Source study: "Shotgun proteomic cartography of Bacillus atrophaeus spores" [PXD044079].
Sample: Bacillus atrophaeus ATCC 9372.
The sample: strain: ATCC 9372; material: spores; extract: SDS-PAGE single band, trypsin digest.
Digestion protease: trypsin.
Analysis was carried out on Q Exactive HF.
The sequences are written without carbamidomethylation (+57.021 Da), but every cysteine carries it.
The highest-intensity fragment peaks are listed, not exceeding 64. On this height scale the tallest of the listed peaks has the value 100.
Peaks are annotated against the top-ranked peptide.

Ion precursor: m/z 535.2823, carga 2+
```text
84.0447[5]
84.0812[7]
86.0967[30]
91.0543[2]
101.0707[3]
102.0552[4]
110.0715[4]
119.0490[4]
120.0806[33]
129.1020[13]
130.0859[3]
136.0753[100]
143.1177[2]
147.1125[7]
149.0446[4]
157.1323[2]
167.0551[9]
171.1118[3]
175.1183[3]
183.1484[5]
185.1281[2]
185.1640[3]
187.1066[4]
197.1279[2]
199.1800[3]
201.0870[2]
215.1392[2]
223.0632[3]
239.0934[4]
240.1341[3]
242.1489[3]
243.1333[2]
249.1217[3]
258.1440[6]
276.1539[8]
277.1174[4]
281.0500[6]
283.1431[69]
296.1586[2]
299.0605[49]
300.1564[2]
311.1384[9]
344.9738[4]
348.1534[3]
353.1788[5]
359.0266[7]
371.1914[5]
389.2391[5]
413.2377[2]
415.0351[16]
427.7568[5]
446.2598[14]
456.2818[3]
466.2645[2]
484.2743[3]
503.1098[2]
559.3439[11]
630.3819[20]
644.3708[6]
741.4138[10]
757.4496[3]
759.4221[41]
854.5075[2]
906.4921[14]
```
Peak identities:
m/z 147.1125: y1
m/z 276.1539: y2
m/z 389.2391: y3
m/z 446.2598: y4
m/z 559.3439: y5
m/z 630.3819: y6
m/z 759.4221: y7
m/z 906.4921: y8
m/z 311.1384: b2
m/z 129.1020: y1-H2O
m/z 130.0859: y1-NH3
m/z 258.1440: y2-H2O
m/z 741.4138: y7-H2O
m/z 283.1431: a2
m/z 143.1177: LG-CO internal
m/z 157.1323: AL-CO internal
m/z 171.1118: LG internal
m/z 185.1281: AL internal
m/z 201.0870: EA internal
m/z 215.1392: LE-CO internal
m/z 242.1489: ALG internal
m/z 243.1333: LE internal
m/z 249.1217: FE-CO internal
m/z 277.1174: FE internal
m/z 300.1564: GLE internal
m/z 348.1534: FEA internal
m/z 371.1914: EALG internal
m/z 413.2377: LGLE internal
m/z 84.0447: immonium E-H2O
m/z 84.0812: immonium K-NH3
m/z 86.0967: immonium L/I
m/z 102.0552: immonium E
m/z 120.0806: immonium F
m/z 136.0753: immonium Y
Peptide: YFEALGLEK
Probability correct: 0.99
Runners-up: n/a
Modified residues: none
Chemical formula: C51H76N10O15
Calculated mass: 1068.5492 Da
Error: +0.8 ppm
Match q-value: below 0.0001
Protein: Arginine--tRNA ligase (argS, A0ABN3ZG68)
Organism: Bacillus atrophaeus
Residues whose order the peaks leave open: none